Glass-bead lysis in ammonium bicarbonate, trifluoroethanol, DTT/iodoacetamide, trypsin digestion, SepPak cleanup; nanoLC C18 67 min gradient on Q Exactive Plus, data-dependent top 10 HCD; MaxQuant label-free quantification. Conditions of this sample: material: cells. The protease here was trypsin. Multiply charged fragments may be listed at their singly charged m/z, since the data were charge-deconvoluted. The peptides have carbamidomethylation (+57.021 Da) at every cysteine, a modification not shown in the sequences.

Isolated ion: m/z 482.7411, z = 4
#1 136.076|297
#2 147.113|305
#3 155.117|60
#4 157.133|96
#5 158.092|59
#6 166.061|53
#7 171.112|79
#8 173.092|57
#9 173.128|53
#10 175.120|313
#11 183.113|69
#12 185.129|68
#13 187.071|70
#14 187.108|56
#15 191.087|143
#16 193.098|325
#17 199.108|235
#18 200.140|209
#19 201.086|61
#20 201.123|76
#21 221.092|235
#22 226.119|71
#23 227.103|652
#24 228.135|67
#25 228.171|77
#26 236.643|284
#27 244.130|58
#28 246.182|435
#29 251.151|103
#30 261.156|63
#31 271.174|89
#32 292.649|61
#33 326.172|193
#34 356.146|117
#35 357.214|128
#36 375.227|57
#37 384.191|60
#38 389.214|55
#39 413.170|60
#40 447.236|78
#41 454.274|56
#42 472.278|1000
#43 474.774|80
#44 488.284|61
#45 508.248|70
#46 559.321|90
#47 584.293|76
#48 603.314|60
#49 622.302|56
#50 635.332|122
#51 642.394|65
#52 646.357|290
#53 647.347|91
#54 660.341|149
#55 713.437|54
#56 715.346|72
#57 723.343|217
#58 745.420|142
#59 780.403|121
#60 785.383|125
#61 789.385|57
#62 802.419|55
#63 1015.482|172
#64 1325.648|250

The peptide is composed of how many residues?
A total of 18 residues.

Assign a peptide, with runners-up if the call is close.
AKAEGEQAKPEEGMPEVK
Confidence: confident

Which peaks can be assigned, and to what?
m/z 147.113: y1
m/z 183.113: b2-17
m/z 200.140: b2
m/z 228.171: y2-18
m/z 236.643: y4^2+
m/z 246.182: y2
m/z 326.172: internal PEV
m/z 356.146: internal PEE
m/z 357.214: y3-18
m/z 375.227: y3
m/z 384.191: b8-18^2+
m/z 413.170: internal PEEG
m/z 472.278: y4
m/z 508.248: y9^2+
m/z 603.314: y5
m/z 660.341: y6
m/z 785.383: b8
m/z 789.385: y7
m/z 1015.482: y9
m/z 1325.648: b13